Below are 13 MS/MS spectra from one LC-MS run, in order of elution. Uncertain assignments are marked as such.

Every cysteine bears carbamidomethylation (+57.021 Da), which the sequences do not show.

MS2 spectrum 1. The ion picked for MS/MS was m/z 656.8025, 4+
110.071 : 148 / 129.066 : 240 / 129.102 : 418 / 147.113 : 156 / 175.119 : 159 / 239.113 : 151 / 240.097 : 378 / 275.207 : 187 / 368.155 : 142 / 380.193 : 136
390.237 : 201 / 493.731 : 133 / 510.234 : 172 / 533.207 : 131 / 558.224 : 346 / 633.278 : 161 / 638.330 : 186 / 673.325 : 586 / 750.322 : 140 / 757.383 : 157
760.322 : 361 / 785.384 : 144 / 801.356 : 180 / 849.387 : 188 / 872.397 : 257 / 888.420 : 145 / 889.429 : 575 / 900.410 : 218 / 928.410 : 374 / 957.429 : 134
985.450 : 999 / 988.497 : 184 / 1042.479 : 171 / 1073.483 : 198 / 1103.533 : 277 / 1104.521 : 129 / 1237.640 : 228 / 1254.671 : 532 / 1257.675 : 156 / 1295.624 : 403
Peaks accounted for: 110.071 [immonium H]; 129.102 [y1-H2O]; 147.113 [y1]; 239.113 [b2-H2O]; 240.097 [b2-NH3]; 275.207 [y2]; 368.155 [b3-NH3]; 390.237 [y3]; 633.278 [b5-NH3]; 757.383 [y6-NH3]; 872.397 [y7-NH3]; 888.420 [b7-H2O]; 889.429 [y7]; 988.497 [y8]; 1103.533 [y9]
Possible identities:
1. QQQQHQQQQNNMDVDQQQDKK	fairly high
Mods: none
Molecular formula: C103H166N38O41S
Monoisotopic mass: 2623.1793 Da
Mass error: +0.6 ppm
Order taken from the database: Q1-M12, D15-Q18

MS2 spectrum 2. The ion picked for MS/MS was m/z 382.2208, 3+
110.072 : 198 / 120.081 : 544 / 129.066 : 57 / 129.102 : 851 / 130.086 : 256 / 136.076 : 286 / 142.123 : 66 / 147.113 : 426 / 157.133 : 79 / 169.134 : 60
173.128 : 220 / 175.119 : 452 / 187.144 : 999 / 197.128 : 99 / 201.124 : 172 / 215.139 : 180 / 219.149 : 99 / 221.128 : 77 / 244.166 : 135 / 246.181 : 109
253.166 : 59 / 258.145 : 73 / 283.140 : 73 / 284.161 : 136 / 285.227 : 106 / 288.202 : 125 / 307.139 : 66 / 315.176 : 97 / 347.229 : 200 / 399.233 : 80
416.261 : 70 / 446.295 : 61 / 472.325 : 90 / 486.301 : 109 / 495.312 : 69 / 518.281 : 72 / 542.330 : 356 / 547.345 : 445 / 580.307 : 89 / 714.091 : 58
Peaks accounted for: 120.081 [immonium F]; 129.102 [y1-H2O]; 130.086 [y1-NH3]; 147.113 [y1]; 283.140 [int PQG]; 542.330 [y5]
Possible identities:
1. NNVFKPQGIK	low

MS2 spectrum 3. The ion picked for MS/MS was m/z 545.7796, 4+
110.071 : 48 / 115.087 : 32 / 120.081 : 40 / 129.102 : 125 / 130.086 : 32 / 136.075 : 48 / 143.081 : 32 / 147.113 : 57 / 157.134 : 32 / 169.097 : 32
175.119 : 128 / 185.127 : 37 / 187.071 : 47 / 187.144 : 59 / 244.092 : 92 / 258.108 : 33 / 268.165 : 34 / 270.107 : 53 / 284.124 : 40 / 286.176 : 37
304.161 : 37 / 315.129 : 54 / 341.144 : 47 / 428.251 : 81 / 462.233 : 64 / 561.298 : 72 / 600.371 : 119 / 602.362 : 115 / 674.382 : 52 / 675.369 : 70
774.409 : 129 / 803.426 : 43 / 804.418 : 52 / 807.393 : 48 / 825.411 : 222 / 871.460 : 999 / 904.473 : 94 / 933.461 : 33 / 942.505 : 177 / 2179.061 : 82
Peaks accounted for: 115.087 [int AA-CO]; 143.081 [int AA]; 169.097 [int PA]; 175.119 [y1]; 187.071 [int EG]; 244.092 [int ADG]; 258.108 [int DAA]; 268.165 [int GLP]; 270.107 [int PGD]; 284.124 [int PAD]; 304.161 [y2]; 315.129 [int GDAA]; 341.144 [int PADG]; 428.251 [b4]; 602.362 [y5]; 774.409 [y7]; 807.393 [b9-H2O]; 825.411 [b9]; 871.460 [y8]; 942.505 [y9]
Possible identities:
1. KEGLPADGGVGDAAAPGDGKLER	fairly high
Mods: none
Molecular formula: C91H150N28O34
Monoisotopic mass: 2179.0869 Da
Mass error: +1.1 ppm
Species: Apis mellifera
Order taken from the database: K1-L4, P5-G9, V10-A14, G17-D18, G19-L21

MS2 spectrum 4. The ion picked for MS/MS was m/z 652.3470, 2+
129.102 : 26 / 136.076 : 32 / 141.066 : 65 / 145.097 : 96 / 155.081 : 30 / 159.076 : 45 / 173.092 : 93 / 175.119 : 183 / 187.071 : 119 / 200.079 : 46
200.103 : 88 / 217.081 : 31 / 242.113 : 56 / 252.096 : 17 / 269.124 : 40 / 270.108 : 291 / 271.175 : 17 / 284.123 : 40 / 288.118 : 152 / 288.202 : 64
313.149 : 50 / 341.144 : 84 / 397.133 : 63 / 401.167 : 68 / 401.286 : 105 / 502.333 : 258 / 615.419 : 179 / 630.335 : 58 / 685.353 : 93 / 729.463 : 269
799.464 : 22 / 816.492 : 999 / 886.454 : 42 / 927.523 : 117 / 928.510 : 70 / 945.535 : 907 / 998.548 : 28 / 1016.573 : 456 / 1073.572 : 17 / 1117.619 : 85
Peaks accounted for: 145.097 [int TA-CO]; 155.081 [int TA-H2O]; 159.076 [a2]; 173.092 [int TA]; 175.119 [y1]; 187.071 [b2]; 217.081 [int DT]; 270.108 [b3-H2O]; 271.175 [y2-NH3]; 288.118 [b3]; 288.202 [y2]; 341.144 [b4-H2O]; 401.286 [y3]; 502.333 [y4]; 615.419 [y5]; 729.463 [y6]; 799.464 [y7-NH3]; 816.492 [y7]; 927.523 [y8-H2O]; 928.510 [y8-NH3]; 945.535 [y8]; 1016.573 [y9]; 1117.619 [y10]
Possible identities:
1. ADTAESNLTLIR	high
Mods: none
Molecular formula: C54H94N16O21
Monoisotopic mass: 1302.6779 Da
Mass error: +1.2 ppm
Order taken from the database: A1-D2

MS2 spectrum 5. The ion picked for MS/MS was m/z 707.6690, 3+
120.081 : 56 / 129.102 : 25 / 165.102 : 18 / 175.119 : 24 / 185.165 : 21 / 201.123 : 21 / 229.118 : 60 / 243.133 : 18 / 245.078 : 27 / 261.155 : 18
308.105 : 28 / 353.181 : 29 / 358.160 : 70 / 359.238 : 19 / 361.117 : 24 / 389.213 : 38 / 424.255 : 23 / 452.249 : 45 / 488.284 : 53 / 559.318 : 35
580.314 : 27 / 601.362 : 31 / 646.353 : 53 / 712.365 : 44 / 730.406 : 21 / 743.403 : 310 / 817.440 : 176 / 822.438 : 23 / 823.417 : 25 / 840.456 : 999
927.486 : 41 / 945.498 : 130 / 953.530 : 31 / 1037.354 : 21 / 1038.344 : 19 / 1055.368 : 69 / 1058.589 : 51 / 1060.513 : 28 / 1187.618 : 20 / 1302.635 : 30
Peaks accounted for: 120.081 [immonium F]; 129.102 [y1-H2O]; 261.155 [y3]; 308.105 [b2]; 353.181 [int PPSA]; 361.117 [int CEA]; 389.213 [y4]; 452.249 [int PPSAV]; 488.284 [y5]; 559.318 [y6]; 646.353 [y7]; 743.403 [y8]; 822.438 [y9-H2O]; 840.456 [y9]; 953.530 [y10]; 1037.354 [b9-H2O]; 1055.368 [b9]
Possible identities:
1. FCWCEASGGIIPPSAVQGGK	high
Mods: only the fixed ones
Molecular formula: C93H141N25O28S2
Monoisotopic mass: 2119.9819 Da
Mass error: +1.5 ppm
Species: Apis mellifera
Order taken from the database: F1-C2, W3-G9, G18-K20

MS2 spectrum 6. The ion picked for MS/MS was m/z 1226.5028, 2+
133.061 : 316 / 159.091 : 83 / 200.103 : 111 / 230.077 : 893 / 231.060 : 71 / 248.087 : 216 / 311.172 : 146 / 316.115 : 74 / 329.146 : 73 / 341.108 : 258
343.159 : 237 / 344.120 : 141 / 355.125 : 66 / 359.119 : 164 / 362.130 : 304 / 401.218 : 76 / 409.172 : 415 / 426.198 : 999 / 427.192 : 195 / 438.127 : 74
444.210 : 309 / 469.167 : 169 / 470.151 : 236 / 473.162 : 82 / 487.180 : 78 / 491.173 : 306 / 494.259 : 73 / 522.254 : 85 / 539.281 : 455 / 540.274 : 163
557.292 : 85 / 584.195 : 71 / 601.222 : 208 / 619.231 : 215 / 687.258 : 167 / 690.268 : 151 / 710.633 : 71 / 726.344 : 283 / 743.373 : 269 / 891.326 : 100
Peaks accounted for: 133.061 [y1]; 159.091 [immonium W]; 200.103 [int AQ]; 230.077 [b2]; 231.060 [y2-NH3]; 248.087 [y2]; 316.115 [int ADE]; 329.146 [int EAQ]; 343.159 [b3]; 344.120 [y4-H2O]; 359.119 [int GDAD]; 362.130 [y4]; 401.218 [int TLW]; 426.198 [b4-H2O]; 444.210 [b4]; 473.162 [y5-H2O]; 491.173 [y5]; 539.281 [b5-H2O]; 557.292 [b5]; 601.222 [y6-H2O]; 619.231 [y6]; 690.268 [y7]; 726.344 [b6-NH3]; 743.373 [b6]
Possible identities:
1. DNLTLWTSDTQGDADEAQEGGDN	high
Mods: none
Molecular formula: C98H146N28O46
Monoisotopic mass: 2450.9946 Da
Mass error: -1.4 ppm
Species: Apis mellifera
Order taken from the database: D1-N2, T7-E16

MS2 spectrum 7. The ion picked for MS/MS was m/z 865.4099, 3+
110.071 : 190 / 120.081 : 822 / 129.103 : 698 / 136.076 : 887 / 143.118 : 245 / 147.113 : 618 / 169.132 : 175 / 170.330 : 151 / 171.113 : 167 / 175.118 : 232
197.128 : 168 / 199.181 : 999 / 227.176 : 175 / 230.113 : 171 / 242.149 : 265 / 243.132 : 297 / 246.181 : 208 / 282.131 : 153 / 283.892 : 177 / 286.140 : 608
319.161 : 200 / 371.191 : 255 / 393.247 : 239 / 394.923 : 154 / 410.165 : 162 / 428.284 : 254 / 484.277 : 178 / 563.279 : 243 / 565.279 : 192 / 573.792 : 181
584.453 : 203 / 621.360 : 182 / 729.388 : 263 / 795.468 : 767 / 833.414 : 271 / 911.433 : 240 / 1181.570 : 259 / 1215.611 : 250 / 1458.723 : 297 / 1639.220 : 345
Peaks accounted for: 120.081 [immonium F]; 129.103 [y1-H2O]; 147.113 [y1]; 197.128 [y3++]; 199.181 [a2]; 227.176 [b2]; 246.181 [y2]; 371.191 [int LQE]; 393.247 [y3]; 484.277 [b4]; 621.360 [y5]
Possible identities:
1. ILQELENIDDECEEKDIDFVK	fairly high
Mods: only the fixed ones
Molecular formula: C111H176N26O43S
Monoisotopic mass: 2593.2105 Da
Mass error: -1.0 ppm
Species: Apis mellifera
Order taken from the database: Q3-E4, L5-D16, I17-D18

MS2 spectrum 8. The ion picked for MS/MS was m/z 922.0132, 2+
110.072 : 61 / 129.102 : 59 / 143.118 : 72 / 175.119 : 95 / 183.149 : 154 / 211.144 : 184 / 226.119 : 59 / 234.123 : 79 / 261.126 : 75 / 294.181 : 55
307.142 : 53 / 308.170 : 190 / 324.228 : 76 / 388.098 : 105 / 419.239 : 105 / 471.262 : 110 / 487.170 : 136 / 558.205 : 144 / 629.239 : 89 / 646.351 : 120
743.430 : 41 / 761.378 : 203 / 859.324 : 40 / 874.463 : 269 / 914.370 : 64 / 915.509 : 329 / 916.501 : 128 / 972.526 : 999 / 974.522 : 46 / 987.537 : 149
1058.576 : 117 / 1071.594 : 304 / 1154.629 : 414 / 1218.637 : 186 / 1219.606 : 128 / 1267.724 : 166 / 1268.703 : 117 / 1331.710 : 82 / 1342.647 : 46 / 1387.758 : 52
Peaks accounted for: 175.119 [y1]; 324.228 [int PII]; 419.239 [y3]; 471.262 [int PIIM[Oxidation]]; 915.509 [y9]; 972.526 [y10]; 1071.594 [y11]; 1154.629 [y12-CH4SO]; 1218.637 [y12]; 1267.724 [y13-CH4SO]; 1331.710 [y13]
Possible identities:
1. LSTPIIM[Oxidation]VGPGTGIAPFR	fairly high
Mods: oxidation on M7
Molecular formula: C84H139N21O23S
Monoisotopic mass: 1842.0073 Da
Mass error: +2.4 ppm
Species: Apis mellifera
Order taken from the database: L1-I5, P10-A15, P16-F17

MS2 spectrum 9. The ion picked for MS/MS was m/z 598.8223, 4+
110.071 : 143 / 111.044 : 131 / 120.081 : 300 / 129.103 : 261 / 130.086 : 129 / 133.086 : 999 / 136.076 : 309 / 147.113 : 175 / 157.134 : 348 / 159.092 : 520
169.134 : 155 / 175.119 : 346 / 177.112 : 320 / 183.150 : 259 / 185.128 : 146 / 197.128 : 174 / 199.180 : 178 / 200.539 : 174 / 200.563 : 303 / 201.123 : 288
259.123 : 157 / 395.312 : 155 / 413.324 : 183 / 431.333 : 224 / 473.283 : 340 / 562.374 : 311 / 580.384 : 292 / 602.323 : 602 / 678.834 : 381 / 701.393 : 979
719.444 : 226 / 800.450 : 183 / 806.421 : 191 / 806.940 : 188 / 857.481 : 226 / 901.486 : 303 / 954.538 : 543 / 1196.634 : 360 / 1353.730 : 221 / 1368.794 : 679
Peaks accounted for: 159.092 [immonium W]; 169.134 [a2]; 175.119 [y1]; 197.128 [b2]; 473.283 [y4]; 602.323 [y5]; 701.393 [y6]; 719.444 [b8-H2O]; 857.481 [y8]; 954.538 [y9]; 1196.634 [p++]
Possible identities:
1. VPVLGLGTWQSADNPGVVEQAVR	fairly high
Mods: none
Molecular formula: C106H170N30O33
Monoisotopic mass: 2391.2547 Da
Mass error: +2.3 ppm
Species: Apis mellifera
Order taken from the database: V1-P2, V3-N14, G16-V17, Q20-V22

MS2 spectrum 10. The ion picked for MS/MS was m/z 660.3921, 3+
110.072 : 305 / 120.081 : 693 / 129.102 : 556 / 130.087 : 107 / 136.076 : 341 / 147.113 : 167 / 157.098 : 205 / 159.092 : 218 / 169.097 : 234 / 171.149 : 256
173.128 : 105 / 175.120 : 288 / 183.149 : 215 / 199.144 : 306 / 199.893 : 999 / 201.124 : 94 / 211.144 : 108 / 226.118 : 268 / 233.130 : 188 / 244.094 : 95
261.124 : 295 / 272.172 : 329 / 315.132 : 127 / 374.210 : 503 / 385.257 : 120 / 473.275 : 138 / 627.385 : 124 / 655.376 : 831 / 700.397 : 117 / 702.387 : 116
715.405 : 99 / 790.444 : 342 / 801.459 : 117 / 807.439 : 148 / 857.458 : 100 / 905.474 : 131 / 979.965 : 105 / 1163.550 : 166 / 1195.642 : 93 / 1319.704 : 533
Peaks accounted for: 129.102 [y1-H2O]; 130.087 [y1-NH3]; 136.076 [immonium Y]; 147.113 [y1]; 171.149 [a2]; 199.144 [b2]; 374.210 [int LPY]; 473.275 [int VLPY]; 655.376 [y6]; 857.458 [y8]
Possible identities:
1. VVLPYLVPQLTTPPVNTK	low

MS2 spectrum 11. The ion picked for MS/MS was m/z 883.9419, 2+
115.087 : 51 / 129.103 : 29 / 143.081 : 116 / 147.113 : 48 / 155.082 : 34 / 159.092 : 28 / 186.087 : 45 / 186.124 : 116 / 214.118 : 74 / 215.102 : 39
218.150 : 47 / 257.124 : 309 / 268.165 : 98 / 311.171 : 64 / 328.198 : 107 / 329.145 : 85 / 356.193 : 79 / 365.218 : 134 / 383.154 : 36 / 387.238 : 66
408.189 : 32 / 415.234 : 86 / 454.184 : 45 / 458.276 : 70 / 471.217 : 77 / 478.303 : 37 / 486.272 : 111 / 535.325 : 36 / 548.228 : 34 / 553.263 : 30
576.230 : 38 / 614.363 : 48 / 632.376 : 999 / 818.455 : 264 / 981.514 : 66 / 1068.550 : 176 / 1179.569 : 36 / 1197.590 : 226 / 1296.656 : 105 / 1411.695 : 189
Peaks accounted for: 115.087 [a2]; 129.103 [y1-H2O]; 143.081 [b2]; 147.113 [y1]; 155.082 [int PG]; 159.092 [immonium W]; 186.087 [int AN]; 186.124 [int NV-CO]; 214.118 [int NV]; 215.102 [int VD]; 218.150 [y2]; 257.124 [b3]; 268.165 [int PGL]; 328.198 [a4]; 329.145 [int NVD]; 356.193 [b4]; 365.218 [y3]; 415.234 [int PGLF]; 471.217 [b5]; 478.303 [y4]; 486.272 [int PGLFA]; 535.325 [y5]; 553.263 [b6-NH3]; 632.376 [y6]; 818.455 [y7]; 981.514 [y8]; 1068.550 [y9]; 1197.590 [y10]; 1296.656 [y11]; 1411.695 [y12]
Possible identities:
1. AANVDVESYWPGLFAK	high
Mods: none
Molecular formula: C83H119N19O24
Monoisotopic mass: 1765.8675 Da
Mass error: +1.0 ppm
Species: Apis mellifera
Order taken from the database: none

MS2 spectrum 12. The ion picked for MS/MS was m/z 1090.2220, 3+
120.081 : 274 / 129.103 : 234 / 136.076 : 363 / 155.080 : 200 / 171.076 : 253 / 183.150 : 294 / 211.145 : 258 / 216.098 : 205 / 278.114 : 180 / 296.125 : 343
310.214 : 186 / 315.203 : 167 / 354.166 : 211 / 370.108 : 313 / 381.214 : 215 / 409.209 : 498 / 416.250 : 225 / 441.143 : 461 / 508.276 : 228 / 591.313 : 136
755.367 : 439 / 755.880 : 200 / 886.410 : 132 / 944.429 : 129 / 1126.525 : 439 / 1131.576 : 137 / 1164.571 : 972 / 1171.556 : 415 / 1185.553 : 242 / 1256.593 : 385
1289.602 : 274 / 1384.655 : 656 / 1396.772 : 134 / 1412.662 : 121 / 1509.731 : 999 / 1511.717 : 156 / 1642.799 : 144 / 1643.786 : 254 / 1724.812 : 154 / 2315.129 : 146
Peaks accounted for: 129.103 [y1-H2O]; 136.076 [immonium Y]; 216.098 [b2]; 296.125 [b3-NH3]; 310.214 [int PLV]; 315.203 [y3]; 409.209 [b4-NH3]; 416.250 [y4]; 508.276 [b5-NH3]; 755.367 [y15++]; 886.410 [y8]; 1185.553 [y11]; 1256.593 [y12]; 1412.662 [y14]; 1509.731 [y15]; 1724.812 [y17]
Possible identities:
1. QSPLVTELSLYDVVNTPGVAADLSHMDTPAK	fairly high
Mods: none
Molecular formula: C143H230N36O49S
Monoisotopic mass: 3267.6333 Da
Mass error: +3.3 ppm
Species: Apis mellifera
Order taken from the database: Q1-S2, P3-V14, N15-T16, G18-V19, A21-L23, S24-D27, P29-K31

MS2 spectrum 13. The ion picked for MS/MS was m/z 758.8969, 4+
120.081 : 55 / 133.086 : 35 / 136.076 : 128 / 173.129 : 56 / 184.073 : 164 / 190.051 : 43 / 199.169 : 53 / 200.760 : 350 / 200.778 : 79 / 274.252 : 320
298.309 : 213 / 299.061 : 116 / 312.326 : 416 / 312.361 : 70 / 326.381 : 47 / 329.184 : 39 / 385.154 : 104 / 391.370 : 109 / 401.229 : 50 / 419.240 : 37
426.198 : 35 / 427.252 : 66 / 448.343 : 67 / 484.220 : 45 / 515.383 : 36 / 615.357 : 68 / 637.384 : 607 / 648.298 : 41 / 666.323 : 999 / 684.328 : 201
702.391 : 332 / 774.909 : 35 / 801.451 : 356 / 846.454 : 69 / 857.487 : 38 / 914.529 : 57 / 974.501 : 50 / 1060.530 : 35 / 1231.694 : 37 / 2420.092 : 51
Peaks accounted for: no assignments
Possible identities: no peptide assigned

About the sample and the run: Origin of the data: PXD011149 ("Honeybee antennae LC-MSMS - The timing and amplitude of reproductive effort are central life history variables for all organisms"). Species of origin: Apis mellifera. Enzyme used for proteolysis: trypsin. The peptides were measured on Q Exactive.